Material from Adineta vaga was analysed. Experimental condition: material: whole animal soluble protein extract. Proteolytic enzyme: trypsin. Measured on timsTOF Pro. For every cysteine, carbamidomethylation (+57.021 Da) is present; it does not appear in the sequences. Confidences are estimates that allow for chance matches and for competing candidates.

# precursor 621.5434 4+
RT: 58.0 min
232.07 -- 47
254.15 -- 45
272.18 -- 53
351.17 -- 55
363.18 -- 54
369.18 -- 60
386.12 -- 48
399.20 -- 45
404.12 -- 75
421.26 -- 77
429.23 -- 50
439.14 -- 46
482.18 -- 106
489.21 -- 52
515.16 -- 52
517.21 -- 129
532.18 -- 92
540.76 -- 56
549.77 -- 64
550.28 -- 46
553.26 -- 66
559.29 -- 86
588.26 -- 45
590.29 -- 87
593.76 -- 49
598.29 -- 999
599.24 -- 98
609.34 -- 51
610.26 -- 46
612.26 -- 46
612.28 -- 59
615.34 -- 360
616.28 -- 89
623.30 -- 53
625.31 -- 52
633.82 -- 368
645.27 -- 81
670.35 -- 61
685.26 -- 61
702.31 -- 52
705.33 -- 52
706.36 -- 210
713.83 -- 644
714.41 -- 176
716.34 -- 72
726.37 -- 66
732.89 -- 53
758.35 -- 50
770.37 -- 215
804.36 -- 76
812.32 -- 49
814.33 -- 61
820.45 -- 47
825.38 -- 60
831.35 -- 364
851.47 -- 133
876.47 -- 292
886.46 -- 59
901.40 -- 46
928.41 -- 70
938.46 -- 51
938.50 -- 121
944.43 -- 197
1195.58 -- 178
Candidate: LWQCGGELLCAPCSHVGHVFR - 99%
Modified residues: only the fixed ones | Formula: C108H163N33O29S3 | Precursor mass error: -0.5 ppm | Share of listed intensity explained: 60% | Neutral mass: 2482.144 Da | Residues whose order the peaks leave open: L1-C4, G17-H18, V19-R21
Matched peaks: a2 = 272.18; y10+++ = 399.20; int. CGGE = 404.12; y3 = 421.26; int. PCSH = 482.18; y9-H2O++ = 540.76; y9++ = 549.77; b4 = 588.26; y10++ = 598.29; y5 = 615.34; y11-NH3++ = 625.31; y11++ = 633.82; b6 = 702.31; y12++ = 713.83; y6 = 714.41; y13++ = 770.37; b7-NH3 = 814.33; b7 = 831.35; y7 = 851.47; y8 = 938.50; b8 = 944.43; y10 = 1195.58